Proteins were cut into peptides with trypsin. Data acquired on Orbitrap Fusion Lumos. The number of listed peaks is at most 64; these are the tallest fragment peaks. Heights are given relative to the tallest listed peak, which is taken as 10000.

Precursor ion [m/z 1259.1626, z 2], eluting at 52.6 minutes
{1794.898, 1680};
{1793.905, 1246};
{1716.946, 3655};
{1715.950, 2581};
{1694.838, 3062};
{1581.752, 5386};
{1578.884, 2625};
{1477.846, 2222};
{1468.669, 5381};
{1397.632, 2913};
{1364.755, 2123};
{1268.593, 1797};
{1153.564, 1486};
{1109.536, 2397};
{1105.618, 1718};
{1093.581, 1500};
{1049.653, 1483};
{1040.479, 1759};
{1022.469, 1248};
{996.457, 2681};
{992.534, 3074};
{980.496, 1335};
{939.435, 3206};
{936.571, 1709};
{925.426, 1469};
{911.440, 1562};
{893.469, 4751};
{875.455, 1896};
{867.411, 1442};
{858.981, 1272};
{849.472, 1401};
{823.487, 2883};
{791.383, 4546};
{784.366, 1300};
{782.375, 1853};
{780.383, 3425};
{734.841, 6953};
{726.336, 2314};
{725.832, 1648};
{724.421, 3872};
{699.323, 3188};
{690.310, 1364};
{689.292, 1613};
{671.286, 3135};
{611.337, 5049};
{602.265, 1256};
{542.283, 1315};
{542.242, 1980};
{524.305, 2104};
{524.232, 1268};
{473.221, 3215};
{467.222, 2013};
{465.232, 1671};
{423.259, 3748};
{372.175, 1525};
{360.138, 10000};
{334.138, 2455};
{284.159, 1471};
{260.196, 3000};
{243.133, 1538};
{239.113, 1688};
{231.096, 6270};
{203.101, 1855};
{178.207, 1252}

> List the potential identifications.
TEEIESIHTLDEALLVLSTYIK, 99%

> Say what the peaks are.
b3 360.138
b13^2 734.841
b2 231.096
b14 1581.752
b13 1468.669
y5 611.337
b14^2 791.383
y6 724.421
y3 423.259
y15 isotope 1716.946
b4 473.221
b8 939.435
b12^2 699.323
b6-H2O 671.286
b15 1694.838
y2 260.196
b12 1397.632
y7 823.487
y14 1578.884
y15 1715.950
b13-H2O^2 isotope 726.336
y13 1477.846
y12 1364.755
y4 524.305
internal ESIH 467.222
a2 203.101
b14-H2O^2 782.375
b11 1268.593
b9 1040.479
y8 936.571
internal HT 239.113
b16 isotope 1794.898
internal LSTY 465.232
b13-H2O^2 725.832
b6 689.292
a8 911.440
internal EI 243.133
internal EEI 372.175
b10 1153.564
y9 1049.653
y15-H2O^2 849.472
b12-H2O^2 690.310
b7-H2O 784.366
b5 602.265
b9-H2O 1022.469
b16 1793.905